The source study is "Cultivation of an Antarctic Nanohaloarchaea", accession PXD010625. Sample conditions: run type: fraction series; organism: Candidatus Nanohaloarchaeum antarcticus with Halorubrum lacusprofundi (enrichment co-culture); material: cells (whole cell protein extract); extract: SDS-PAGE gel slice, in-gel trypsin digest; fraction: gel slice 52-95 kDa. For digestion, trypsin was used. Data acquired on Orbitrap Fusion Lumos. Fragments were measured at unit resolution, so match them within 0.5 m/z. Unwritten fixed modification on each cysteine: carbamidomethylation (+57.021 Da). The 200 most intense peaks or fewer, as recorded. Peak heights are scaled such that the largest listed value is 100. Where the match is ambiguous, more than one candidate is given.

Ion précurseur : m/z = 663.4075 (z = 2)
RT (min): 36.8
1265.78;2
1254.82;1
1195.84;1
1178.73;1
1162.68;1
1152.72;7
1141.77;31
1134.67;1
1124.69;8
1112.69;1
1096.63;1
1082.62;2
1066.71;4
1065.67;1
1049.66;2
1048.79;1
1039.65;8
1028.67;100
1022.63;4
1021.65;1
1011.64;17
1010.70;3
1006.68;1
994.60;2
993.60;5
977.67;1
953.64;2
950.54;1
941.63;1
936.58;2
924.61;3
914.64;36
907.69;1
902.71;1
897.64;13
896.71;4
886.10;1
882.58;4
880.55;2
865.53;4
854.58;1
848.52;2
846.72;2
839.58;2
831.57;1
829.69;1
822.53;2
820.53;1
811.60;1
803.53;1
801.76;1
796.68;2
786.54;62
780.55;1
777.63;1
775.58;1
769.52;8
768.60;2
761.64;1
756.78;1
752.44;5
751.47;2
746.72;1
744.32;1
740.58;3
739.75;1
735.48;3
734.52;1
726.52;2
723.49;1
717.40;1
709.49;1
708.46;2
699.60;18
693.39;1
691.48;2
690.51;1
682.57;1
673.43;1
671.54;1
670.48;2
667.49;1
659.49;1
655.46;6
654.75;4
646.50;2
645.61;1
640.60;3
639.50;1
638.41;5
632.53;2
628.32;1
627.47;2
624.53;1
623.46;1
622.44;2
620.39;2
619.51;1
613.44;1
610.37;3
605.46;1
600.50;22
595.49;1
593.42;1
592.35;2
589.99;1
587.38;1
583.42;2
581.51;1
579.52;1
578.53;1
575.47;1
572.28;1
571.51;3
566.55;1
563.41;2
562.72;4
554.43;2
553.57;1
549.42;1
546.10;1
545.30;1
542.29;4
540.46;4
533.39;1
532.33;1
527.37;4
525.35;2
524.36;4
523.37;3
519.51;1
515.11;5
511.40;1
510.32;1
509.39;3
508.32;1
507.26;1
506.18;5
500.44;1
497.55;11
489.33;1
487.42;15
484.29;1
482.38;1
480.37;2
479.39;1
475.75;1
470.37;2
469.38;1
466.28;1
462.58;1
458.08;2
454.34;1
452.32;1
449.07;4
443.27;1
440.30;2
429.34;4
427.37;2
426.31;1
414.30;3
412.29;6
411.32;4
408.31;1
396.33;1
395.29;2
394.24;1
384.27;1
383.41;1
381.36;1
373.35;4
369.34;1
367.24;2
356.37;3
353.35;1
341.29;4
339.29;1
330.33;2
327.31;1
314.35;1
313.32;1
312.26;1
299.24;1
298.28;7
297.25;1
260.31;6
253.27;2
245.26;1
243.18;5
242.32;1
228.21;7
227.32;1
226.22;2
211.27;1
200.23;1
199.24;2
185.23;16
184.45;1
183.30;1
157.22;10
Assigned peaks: 260.31 y2 +IK, 373.35 y3 +I, 487.42 y4 +N, 600.50 y5 +I, 699.60 y6 +V, 786.54 y7 +S, 914.64 y8 +Q, 1028.67 y9 +N, 1141.77 y10 +I, 571.51 y10^2, 185.23 b2 +AL, 298.28 b3 +I, 412.29 b4 +N, 540.46 b5 +Q, 627.47 b6 +S, 953.64 b9 +VIN, 1066.71 b10 +I, 243.18 y2-NH3, 356.37 y3-NH3, 768.60 y7-H2O, 769.52 y7-NH3, 896.71 y8-H2O, 897.64 y8-NH3, 1010.70 y9-H2O, 1011.64 y9-NH3, 1124.69 y10-NH3, 523.37 b5-NH3, 610.37 b6-NH3, 708.46 b7-H2O, 1049.66 b10-NH3, 157.22 a2, 628.32 b6 iso1
Assignment: ALINQSVINIIK, 90%
Modifications: none
Chemical formula: C60H108N16O17
Calculated mass: 1324.8078 Da
Mass error: -5.6 ppm
Backbone bonds with an ion: 9 of 11
Residues the ladder does not order: A1-L2, I11-K12